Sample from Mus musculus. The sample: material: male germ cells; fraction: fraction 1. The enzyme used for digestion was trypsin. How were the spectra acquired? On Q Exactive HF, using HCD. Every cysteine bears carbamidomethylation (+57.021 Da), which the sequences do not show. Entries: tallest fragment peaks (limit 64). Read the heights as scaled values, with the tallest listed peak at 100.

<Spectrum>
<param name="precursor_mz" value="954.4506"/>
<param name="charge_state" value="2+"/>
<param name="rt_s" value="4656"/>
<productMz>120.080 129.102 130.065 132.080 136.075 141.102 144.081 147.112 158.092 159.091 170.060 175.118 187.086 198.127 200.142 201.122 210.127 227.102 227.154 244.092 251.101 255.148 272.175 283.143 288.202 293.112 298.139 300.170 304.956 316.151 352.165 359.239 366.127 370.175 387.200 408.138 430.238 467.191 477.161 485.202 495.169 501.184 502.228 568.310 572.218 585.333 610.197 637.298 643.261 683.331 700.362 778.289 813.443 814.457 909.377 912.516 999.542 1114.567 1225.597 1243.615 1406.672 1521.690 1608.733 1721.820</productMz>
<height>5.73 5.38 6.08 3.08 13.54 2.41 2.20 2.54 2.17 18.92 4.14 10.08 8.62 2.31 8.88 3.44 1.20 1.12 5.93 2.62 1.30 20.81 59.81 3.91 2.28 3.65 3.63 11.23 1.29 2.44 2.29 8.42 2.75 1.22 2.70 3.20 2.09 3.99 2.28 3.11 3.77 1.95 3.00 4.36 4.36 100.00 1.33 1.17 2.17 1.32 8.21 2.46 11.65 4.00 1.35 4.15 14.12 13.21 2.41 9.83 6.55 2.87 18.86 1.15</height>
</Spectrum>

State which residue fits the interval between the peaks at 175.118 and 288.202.
Gap: 113.084 | Match: leucine or isoleucine (L/I) | Residue mass: 113.084

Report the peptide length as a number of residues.
16 residues.

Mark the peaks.
y1 = 175.12 | y2 = 288.20 | y3 = 359.24 | y5 = 585.33 | y6 = 700.36 | y7 = 813.44 | y8 = 912.52 | y9 = 999.54 | y10 = 1114.57 | y11 = 1243.62 | y12 = 1406.67 | y13 = 1521.69 | y14 = 1608.73 | y15 = 1721.82 | b2 = 300.17 | b3 = 387.20 | b4 = 502.23 | y1-NH3 = 158.09 | y5-NH3 = 568.31 | y6-NH3 = 683.33 | y11-H2O = 1225.60 | a2 = 272.18 | IS internal = 201.12 | PE internal = 227.10 | YE internal = 293.11 | PEA internal = 298.14 | ISD internal = 316.15 | SDY internal = 366.13 | DYE internal = 408.14 | SDYE internal = 495.17 | Imm-Y = 136.08 | Imm-W = 159.09

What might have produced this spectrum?
WISDYEDSVLDPEALR (firm)

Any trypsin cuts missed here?
Missed cleavages: none.